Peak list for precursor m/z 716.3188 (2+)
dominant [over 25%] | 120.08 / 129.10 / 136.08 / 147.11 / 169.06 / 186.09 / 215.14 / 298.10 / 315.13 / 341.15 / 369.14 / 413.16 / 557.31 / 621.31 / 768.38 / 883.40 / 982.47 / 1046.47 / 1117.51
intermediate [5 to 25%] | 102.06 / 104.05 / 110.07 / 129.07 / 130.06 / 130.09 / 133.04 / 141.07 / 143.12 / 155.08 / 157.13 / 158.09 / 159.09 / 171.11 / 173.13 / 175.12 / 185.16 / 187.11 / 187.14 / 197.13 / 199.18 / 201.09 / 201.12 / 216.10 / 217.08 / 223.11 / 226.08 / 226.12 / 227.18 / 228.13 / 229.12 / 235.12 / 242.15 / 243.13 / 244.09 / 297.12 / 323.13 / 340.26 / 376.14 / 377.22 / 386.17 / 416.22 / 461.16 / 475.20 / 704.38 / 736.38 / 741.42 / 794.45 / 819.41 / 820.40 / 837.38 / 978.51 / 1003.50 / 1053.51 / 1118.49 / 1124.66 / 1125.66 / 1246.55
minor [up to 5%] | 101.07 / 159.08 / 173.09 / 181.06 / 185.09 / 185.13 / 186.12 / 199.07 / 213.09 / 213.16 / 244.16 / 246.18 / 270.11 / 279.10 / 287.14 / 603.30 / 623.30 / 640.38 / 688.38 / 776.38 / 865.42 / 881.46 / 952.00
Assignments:
y1+ +K 147.11
y2+ +V 246.18
y3+ +M 377.22
y5+ +PM[Oxidation] 621.31
y6+ +F 768.38
y7+ +D 883.40
y8+ +Y 1046.47
y9+ +A 1117.51
y10+ +E 1246.55
b2+ +AN 186.09
b3+ +E 315.13
b4+ +A 386.17
y1-H2O+ 129.10
y1-NH3+ 130.09
y5-CH4SO+ 557.31
y6-CH4SO+ 704.38
y7-CH4SO+ 819.41
y8-CH4SO+ 982.47
y9-CH4SO+ 1053.51
b2-NH3+ 169.06
b3-H2O+ 297.12
b3-NH3+ 298.10
b4-NH3+ 369.14
a2+ 158.09
a3+ 287.14
int(EA-CO) 173.09
int(EA) 201.09
int(NE-CO) 216.10
int(NE-H2O) 226.08
int(NE) 244.09
int(YD) 279.10
int(PM[Oxidation]M) 376.14
int(PM[Oxidation]MV) 475.20
imm. E 102.06
imm. M 104.05
imm. F 120.08
imm. Y 136.08
Candidates, best first:
1) ANEAYDFPM[Oxidation]MVK [good]
2) ANEAYDFPMM[Oxidation]VK [speculative]
Elemental formula: C63H94N14O20S2
Theoretical neutral mass: 1430.6210 Da
Bond coverage: 9 of 11
Observed mass: 1430.623 Da

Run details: Proteins were digested with trypsin.